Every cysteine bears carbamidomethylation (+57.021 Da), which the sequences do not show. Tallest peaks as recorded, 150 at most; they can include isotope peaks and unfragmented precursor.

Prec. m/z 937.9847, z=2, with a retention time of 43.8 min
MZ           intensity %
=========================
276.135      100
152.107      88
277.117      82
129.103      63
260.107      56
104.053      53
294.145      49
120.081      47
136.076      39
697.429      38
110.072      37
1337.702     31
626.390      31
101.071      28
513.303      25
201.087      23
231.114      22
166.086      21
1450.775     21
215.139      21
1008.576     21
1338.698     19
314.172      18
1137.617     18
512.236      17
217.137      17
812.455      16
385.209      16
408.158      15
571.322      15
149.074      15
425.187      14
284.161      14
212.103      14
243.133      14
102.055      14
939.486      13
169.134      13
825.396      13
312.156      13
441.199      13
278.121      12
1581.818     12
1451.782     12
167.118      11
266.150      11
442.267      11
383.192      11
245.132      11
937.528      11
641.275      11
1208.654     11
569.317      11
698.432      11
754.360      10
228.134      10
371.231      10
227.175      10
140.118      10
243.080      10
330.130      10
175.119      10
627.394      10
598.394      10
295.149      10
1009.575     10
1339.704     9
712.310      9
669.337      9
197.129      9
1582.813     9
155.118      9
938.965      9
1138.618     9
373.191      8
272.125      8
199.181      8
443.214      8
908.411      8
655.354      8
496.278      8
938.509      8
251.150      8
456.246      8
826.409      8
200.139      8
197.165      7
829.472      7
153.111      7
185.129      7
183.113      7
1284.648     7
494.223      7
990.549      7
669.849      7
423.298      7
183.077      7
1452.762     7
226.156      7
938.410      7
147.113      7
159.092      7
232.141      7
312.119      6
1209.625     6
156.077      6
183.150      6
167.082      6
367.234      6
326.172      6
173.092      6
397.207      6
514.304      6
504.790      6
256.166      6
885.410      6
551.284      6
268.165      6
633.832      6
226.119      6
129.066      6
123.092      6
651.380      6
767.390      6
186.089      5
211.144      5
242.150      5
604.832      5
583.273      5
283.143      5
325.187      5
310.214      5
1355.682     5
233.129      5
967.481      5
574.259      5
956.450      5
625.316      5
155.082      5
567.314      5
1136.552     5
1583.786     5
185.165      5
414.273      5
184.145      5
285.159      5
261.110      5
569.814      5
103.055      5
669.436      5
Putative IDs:
  KIEAALADK(cr)EAELMQF 0.99
Theoretical neutral mass: 1873.9496 Da; Matched intensity: 48%; Bonds covered: 13 of 15; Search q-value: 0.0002; Taxon: Escherichia coli
Identified fragments: 101.071: immonium Q, 102.055: immonium E, 104.053: immonium M, 120.081: immonium F, 166.086: y1, 256.166: AAL internal, 272.125: EAA internal, 276.135: y2-18, 277.117: y2-17, 278.121: y2-17 isotope, 294.145: y2, 295.149: y2 isotope, 312.119: EAE-18 internal, 314.172: IEA internal, 330.130: EAE internal, 371.231: b3, 373.191: LMQ internal, 383.192: ADK(cr) internal, 385.209: IEAA internal, 397.207: K(cr)EA internal, 408.158: y3-17, 414.273: a4, 425.187: y3, 441.199: DK(cr)E internal, 442.267: b4, 443.214: EAEL internal, 496.278: b5-17, 504.790: b9^2, 512.236: ADK(cr)E internal, 513.303: b5, 514.304: b5 isotope, 569.317: b10^2, 569.814: b10^2 isotope, 598.394: a6, 604.832: b11^2, 626.390: b6, 627.394: b6 isotope, 697.429: b7, 698.432: b7 isotope, 812.455: b8, 1008.576: b9, 1009.575: b9 isotope, 1137.617: b10, 1138.618: b10 isotope, 1208.654: b11, 1337.702: b12, 1338.698: b12 isotope, 1339.704: b12 2nd isotope, 1450.775: b13, 1451.782: b13 isotope, 1581.818: b14, 1582.813: b14 isotope

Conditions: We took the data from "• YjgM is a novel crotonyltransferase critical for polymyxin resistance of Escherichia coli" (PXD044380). The analysed material came from Escherichia coli. Conditions of this sample: material: whole-cell protein; genotype: wild type; extract: crotonyl-lysine peptide enrichment. Proteins were digested with trypsin. Which instrument and fragmentation? Q Exactive and HCD.